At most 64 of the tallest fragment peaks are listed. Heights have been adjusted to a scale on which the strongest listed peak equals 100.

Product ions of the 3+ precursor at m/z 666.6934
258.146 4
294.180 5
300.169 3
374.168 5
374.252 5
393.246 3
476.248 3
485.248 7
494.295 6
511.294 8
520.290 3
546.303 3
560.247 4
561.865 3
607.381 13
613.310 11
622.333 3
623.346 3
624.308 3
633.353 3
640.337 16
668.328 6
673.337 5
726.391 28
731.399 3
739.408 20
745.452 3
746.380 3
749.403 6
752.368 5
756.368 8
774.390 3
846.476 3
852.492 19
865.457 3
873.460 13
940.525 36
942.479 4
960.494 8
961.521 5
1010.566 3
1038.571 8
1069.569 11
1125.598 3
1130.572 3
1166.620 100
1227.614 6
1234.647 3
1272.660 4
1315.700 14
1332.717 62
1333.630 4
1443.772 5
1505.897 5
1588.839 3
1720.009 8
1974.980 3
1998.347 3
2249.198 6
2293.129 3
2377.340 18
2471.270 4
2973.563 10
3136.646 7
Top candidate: HIYAQLFSWIVEHINK (0.99)
Modified residues: none | Elemental formula: C96H140N24O23 | Calculated monoisotopic mass: 1997.0523 Da | Protein match: Unconventional myosin-Vb (Myo5b, P21271) | Residues: 407-422 | Order taken from the database: H1-A4, H13-K16
Fragment ions:
476.248	int(IYAQ)
485.248	b4
511.294	y4
613.310	b5
622.333	y5-H2O
640.337	y5
726.391	b6
739.408	y6
852.492	y7
865.457	y14-H2O++
873.460	b7
942.479	b8-H2O
960.494	b8
1038.571	y8
1125.598	y9
1272.660	y10

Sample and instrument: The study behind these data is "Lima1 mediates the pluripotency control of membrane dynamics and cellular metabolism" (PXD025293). The biological material was derived from Mus musculus. Recorded for this sample: treatment: proximity-dependent biotinylation of Lima1 interactors; extract: anti-biotin antibody enrichment of biotinylated peptides. The proteins had been digested by trypsin. Acquired on timsTOF Pro. Processing: isotope clusters collapsed and converted to charge 1; other peaks left as measured.